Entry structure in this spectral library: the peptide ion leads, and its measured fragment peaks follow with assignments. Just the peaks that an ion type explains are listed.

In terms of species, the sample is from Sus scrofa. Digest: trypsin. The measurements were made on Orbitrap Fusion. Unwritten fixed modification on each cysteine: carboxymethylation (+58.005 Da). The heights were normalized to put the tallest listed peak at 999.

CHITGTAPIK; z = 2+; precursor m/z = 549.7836
(110.071, 119) (immonium H); (129.102, 276) (y1-H2O); (130.086, 113) (y1-NH3);
(147.113, 263) (y1); (187.144, 100) (IT-CO internal); (197.128, 104) (IT-H2O internal);
(215.138, 148) (IT internal); (216.139, 40) (IT internal isotope); (223.155, 105) (HI-CO internal);
(251.150, 81) (HI internal); (271.086, 86) (a2); (281.071, 98) (b2-H2O);
(299.081, 999) (b2); (357.250, 298) (y3); (412.165, 357) (b3);
(420.188, 53) (b8^2); (469.275, 168) (y9^2); (513.213, 71) (b4);
(540.776, 187) (precursor-H2O^2); (541.277, 224) (precursor-H2O^2 isotope); (586.356, 200) (y6);
(687.403, 695) (y7); (724.310, 142) (b7-H2O); (742.320, 211) (b7);
(800.486, 695) (y8); (952.463, 45) (b9)
Match probability: 0.99

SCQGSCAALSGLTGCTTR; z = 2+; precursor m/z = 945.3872
(221.059, 92) (a2); (434.140, 63) (b4); (595.253, 260) (y5);
(696.301, 452) (y6); (806.241, 145) (b8-H2O); (809.384, 111) (y7);
(824.251, 77) (b8); (866.406, 465) (y8); (953.438, 999) (y9);
(1066.518, 619) (y10); (1137.557, 508) (y11); (1208.593, 253) (y12);
(1369.608, 265) (y13); (1456.660, 153) (y14); (1513.678, 214) (y15)
Match probability: 0.99

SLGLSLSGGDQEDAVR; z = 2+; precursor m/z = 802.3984
(173.128, 197) (a2); (175.119, 131) (y1); (201.124, 154) (b2);
(258.145, 441) (b3); (345.226, 84) (y3); (430.268, 78) (a5);
(440.251, 223) (b5-H2O); (458.259, 112) (b5); (717.352, 184) (y6);
(793.888, 103) (precursor-NH3^2); (889.410, 236) (y8); (946.424, 690) (y9);
(1033.455, 999) (y10); (1146.538, 437) (y11); (1233.572, 642) (y12);
(1403.674, 104) (y14)
Match probability: 0.99

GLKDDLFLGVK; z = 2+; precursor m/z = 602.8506
(120.081, 254) (immonium F); (129.102, 970) (y1-H2O); (130.086, 128) (y1-NH3);
(143.118, 329) (a2); (147.112, 239) (y1); (171.112, 65) (b2);
(303.203, 210) (y3); (374.245, 186) (LFL internal); (414.234, 82) (b4);
(416.287, 148) (y4); (509.284, 227) (y9-NH3^2); (517.798, 999) (y9^2);
(529.258, 58) (b5); (563.354, 59) (y5); (574.343, 85) (y10^2);
(642.345, 78) (b6); (676.436, 125) (y6); (789.410, 85) (b7);
(791.466, 220) (y7); (888.475, 103) (y8-H2O); (906.491, 942) (y8);
(959.527, 97) (b9); (1034.587, 287) (y9); (1058.578, 84) (b10)
Match probability: 0.99